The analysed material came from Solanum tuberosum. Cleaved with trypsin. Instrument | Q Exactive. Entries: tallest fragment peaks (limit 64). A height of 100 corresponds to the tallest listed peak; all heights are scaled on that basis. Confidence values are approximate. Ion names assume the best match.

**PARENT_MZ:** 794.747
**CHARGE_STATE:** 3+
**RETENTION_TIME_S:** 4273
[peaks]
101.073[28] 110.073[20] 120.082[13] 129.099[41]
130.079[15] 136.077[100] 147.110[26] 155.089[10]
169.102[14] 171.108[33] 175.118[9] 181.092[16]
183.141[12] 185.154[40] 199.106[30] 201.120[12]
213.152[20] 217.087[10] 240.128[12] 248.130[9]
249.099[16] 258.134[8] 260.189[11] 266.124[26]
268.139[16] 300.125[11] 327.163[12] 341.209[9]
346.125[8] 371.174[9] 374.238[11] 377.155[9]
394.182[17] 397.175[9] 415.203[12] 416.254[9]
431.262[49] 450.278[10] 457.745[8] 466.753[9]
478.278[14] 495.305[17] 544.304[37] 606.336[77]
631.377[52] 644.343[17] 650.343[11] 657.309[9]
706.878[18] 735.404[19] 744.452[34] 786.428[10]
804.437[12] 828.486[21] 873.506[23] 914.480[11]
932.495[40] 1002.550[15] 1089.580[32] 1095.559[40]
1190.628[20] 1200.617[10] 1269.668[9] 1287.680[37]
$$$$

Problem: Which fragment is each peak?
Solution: [(374.238, "y_3 +NIK"), (431.262, "y_4 +G"), (631.377, "y_6 +SI"), (873.506, "y_8 +EL"), (1002.550, "y_9 +E"), (1089.580, "y_10 +S"), (1190.628, "y_11 +T"), (1287.680, "y_12 +P"), (644.343, "y_12(2+)"), (478.278, "b_4"), (606.336, "b_5 +Q"), (804.437, "b_7 +PT"), (932.495, "b_8 +Q"), (466.753, "b_8(2+)"), (1095.559, "b_9 +Y"), (1269.668, "y_12-H2O"), (786.428, "b_7-H2O"), (914.480, "b_8-H2O"), (457.745, "b_8-H2O(2+)"), (266.124, "QH internal"), (346.125, "SEE internal"), (394.182, "QHQ internal"), (657.309, "PTSEEL internal"), (110.073, "Imm-H"), (136.077, "Imm-Y")]

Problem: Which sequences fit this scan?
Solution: LVQHQPTQYPTSEELSIGNIK
Certainty: secure